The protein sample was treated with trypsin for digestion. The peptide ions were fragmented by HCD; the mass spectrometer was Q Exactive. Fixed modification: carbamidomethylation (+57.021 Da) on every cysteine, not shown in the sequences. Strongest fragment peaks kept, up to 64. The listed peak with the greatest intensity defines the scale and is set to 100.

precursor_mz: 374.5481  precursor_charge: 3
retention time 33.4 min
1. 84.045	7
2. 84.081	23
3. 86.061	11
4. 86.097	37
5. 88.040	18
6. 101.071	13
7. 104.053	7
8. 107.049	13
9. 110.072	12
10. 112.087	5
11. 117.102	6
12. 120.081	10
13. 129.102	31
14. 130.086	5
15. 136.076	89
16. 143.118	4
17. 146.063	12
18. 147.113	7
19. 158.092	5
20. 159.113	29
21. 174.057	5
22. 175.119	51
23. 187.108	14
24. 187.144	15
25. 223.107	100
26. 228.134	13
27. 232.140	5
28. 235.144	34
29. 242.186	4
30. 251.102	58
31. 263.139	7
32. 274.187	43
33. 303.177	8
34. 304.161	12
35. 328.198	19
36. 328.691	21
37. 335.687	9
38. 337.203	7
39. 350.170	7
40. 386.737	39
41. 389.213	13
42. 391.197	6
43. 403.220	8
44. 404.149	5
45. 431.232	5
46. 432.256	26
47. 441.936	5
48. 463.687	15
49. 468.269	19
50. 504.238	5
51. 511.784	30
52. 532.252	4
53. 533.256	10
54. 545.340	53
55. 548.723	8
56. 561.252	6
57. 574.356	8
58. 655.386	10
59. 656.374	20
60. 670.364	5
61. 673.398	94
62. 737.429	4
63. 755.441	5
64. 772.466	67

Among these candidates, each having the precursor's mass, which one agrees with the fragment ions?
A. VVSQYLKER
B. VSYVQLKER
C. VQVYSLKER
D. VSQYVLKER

B. b and y ions matched: 5 for A, 12 for B, 6 for C and 7 for D.

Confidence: very strong
Identified fragments: imm E-H2O = 84.045 | imm K-NH3 = 84.081 | imm L/I = 86.097 | imm Q = 101.071 | imm R-NH3 = 112.087 | imm Y = 136.076 | y1-NH3 = 158.092 | a2 = 159.113 | y1 = 175.119 | b2 = 187.108 | int(SY-CO) = 223.107 | int(VQ) = 228.134 | int(YV-CO) = 235.144 | int(LK) = 242.186 | int(SY) = 251.102 | int(YV) = 263.139 | y2 = 304.161 | y5-H2O^2 = 328.198 | y5-NH3^2 = 328.691 | y5^2 = 337.203 | b3 = 350.170 | y6^2 = 386.737 | int(YVQ) = 391.197 | b4-H2O = 431.232 | y3 = 432.256 | y7^2 = 468.269 | y8^2 = 511.784 | y4 = 545.340 | y5-H2O = 655.386 | y5-NH3 = 656.374 | y5 = 673.398 | y6-NH3 = 755.441 | y6 = 772.466